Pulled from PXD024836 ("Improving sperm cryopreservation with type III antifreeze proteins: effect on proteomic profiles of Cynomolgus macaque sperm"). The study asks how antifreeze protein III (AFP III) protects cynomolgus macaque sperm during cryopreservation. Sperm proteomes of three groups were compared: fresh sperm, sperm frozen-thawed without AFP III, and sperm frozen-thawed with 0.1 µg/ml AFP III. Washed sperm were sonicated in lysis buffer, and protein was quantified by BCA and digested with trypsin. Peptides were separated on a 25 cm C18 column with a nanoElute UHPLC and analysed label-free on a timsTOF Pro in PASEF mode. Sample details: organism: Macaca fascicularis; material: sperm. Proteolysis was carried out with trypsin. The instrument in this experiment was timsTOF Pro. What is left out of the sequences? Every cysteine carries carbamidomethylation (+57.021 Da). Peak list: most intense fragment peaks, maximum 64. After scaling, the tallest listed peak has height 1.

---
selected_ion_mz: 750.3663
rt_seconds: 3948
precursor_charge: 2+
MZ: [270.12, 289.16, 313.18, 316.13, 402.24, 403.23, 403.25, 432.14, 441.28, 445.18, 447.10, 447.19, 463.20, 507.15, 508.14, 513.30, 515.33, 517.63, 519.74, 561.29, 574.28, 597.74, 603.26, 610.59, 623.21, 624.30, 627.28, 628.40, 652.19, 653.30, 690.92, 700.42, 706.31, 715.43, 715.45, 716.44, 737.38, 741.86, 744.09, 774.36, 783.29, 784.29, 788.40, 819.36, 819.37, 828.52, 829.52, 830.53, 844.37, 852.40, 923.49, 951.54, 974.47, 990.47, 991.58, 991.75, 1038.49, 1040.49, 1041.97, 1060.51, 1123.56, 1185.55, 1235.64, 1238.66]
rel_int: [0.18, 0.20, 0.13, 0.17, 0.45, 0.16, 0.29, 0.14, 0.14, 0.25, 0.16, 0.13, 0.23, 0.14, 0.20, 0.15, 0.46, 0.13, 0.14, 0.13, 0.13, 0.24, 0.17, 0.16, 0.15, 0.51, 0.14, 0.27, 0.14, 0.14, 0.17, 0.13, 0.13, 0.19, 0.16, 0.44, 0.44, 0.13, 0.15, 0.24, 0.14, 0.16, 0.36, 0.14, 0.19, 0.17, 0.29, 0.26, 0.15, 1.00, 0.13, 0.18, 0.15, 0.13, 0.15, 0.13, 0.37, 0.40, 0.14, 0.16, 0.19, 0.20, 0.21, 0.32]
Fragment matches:
- 519.74: y9^2
- 624.30: y6
- 737.38: y7
- 741.86: parent-17^2
- 852.40: y8
- 1038.49: y9
- 1185.55: y10
Top candidate: KWFWDLATGTM(+15.99)K
Estimated confidence: 0.65
Precursor neutral mass: 1498.718 Da